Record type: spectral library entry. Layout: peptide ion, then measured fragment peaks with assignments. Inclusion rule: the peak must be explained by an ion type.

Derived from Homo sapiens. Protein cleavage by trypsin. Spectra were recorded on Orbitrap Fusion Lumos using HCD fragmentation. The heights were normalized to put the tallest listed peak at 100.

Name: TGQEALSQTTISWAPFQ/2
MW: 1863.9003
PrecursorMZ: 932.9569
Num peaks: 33
120.081 8 imm(F)
130.050 6 y1-NH3
141.102 2 internal AP-CO
147.076 25 y1
159.092 6 imm(W)
169.097 3 internal AP
217.133 27 internal PF-CO
245.128 34 internal PF
277.118 3 y2-NH3
287.135 3 b3
294.145 29 y2
316.166 3 internal APF
329.145 2 internal QEA
373.187 3 y3-H2O
374.169 2 y3-NH3
391.197 100 y3
416.177 3 b4
462.235 22 y4
469.204 2 b5-H2O
487.215 5 b5
582.289 4 b6-H2O
600.299 10 b6
669.321 2 b7-H2O
687.332 3 b7
797.378 3 b8-H2O
815.389 5 b8
898.429 2 b9-H2O
916.438 4 b9
999.474 6 b10-H2O
1017.486 2 b10
1112.556 5 b11-H2O
1199.589 3 b12-H2O
1456.706 4 b14-H2O
Match probability: 99%

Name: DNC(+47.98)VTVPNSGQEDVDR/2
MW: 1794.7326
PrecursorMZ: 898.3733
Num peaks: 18
175.119 6 y1
230.077 4 b2
273.119 4 y2-NH3
381.071 9 b3
389.215 4 y3
452.144 6 a4
480.139 7 b4
558.750 4 y10^2+
563.177 21 b5-H2O
581.186 4 b5
662.245 4 b6-H2O
905.396 2 y8
1019.434 1 y9
1098.482 1 y10-H2O
1099.468 4 y10-NH3
1116.491 100 y10
1215.559 5 y11
1316.607 15 y12
Match probability: 90%

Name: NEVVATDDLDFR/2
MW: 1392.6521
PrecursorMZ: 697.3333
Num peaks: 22
120.081 29 imm(F)
175.119 30 y1
199.071 13 internal TD-H2O
201.123 29 internal EV-CO
216.098 28 a2
217.082 9 internal TD
226.082 19 b2-H2O
229.118 22 internal EV
244.093 92 b2
322.187 52 y2
326.133 8 b3-NH3
328.186 9 internal EVV
343.161 79 b3
442.230 10 b4
550.297 12 y4
665.329 21 y5
688.819 29 precursor-NH3^2+
780.354 16 y6
881.399 39 y7
952.437 100 y8
1051.506 93 y9
1150.573 30 y10
Match probability: 99%

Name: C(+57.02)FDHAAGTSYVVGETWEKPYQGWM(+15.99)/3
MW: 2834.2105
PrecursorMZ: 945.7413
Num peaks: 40
136.076 45 imm(Y)
159.092 57 imm(W)
166.053 100 y1
244.108 11 internal GW
288.134 11 y2-CH4SO
352.132 27 y2
389.182 25 internal PYQ
409.154 18 y3
446.203 11 internal PYQG
465.182 17 b9-H2O^2+
519.202 10 y4-H2O
537.212 15 y4
546.714 21 b10-H2O^2+
555.719 14 b10^2+
560.192 13 b4
603.237 15 a5
605.251 19 b11^2+
631.229 29 b5
632.284 16 internal PYQGW
702.264 29 b6
733.329 12 y6-CH4SO
759.289 10 b7
797.329 58 y6
842.325 11 b8-H2O
860.335 18 b8
861.429 15 y7-CH4SO
925.423 40 y7
929.357 33 b9-H2O
947.367 30 b9
990.470 11 y8-CH4SO
1054.467 26 y8
1092.420 35 b10-H2O
1110.431 53 b10
1176.544 13 y9-CH4SO
1209.500 69 b11
1240.545 21 y9
1308.568 33 b12
1341.594 12 y10
1494.633 10 b14
1527.657 12 y12
Match probability: 98%